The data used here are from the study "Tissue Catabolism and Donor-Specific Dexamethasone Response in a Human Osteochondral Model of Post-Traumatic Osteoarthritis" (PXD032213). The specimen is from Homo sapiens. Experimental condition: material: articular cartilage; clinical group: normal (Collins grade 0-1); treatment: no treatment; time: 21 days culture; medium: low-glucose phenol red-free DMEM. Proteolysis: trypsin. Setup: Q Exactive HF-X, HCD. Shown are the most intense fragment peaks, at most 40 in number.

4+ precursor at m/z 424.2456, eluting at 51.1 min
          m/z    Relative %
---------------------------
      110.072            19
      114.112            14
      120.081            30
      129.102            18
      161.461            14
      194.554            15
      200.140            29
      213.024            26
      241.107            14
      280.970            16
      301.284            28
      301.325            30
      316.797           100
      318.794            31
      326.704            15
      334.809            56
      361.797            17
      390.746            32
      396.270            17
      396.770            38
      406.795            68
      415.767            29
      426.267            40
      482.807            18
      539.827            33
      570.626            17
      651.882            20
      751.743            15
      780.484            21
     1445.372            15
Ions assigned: 780.484 -> y6, 390.746 -> y6²⁺, 426.267 -> y7²⁺, 482.807 -> y8²⁺, 539.827 -> y9²⁺, 129.102 -> y1-H2O, 651.882 -> y11-NH3²⁺, 200.140 -> a2, 110.072 -> immonium H
First choice: NLM(ox)QLNLAHNILRK
How sure: fairly high
Chemical formula: C73H128N24O20S | Explained intensity: 28% | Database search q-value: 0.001 | Residues the ladder does not order: N1-L5, H9-K14